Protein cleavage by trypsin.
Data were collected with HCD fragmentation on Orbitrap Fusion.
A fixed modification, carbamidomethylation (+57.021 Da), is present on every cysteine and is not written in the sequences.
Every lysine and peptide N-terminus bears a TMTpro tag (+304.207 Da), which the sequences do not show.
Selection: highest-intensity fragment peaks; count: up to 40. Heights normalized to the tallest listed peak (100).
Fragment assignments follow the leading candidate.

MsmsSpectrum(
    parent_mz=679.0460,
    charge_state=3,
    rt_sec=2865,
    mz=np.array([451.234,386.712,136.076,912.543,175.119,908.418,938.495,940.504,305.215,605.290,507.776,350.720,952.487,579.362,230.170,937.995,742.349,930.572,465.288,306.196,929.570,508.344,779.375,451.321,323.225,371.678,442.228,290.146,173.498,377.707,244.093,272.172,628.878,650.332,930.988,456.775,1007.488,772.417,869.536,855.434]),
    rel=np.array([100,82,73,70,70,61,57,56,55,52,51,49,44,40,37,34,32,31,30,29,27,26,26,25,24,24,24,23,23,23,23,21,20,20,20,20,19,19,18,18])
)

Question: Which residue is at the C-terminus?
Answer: The residue is arginine (R).

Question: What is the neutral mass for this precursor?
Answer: Using (m/z − 1.00728) × 3, the mass is 2034.116 Da.

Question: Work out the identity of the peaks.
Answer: 912.543 is y8-NH3; 175.119 is y1; 908.418 is b5; 305.215 is cleaved tag; 579.362 is y5; 930.572 is y8 13C; 465.288 is y8^2; 929.570 is y8; 779.375 is b4; 272.172 is y2; 628.878 is y11^2; 650.332 is b3; 456.775 is y8-NH3^2; 1007.488 is b6

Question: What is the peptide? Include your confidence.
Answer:
1. SEEEEVVPPRPPLPR: near certain, 99%

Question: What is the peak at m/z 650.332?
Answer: The identity of the m/z 650.332 peak is b3: the first 3 residues (SEE), charge 1+.

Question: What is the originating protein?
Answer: Pleckstrin homology domain containing A5 (Plekha5, E9PTG5), residues 902 to 916.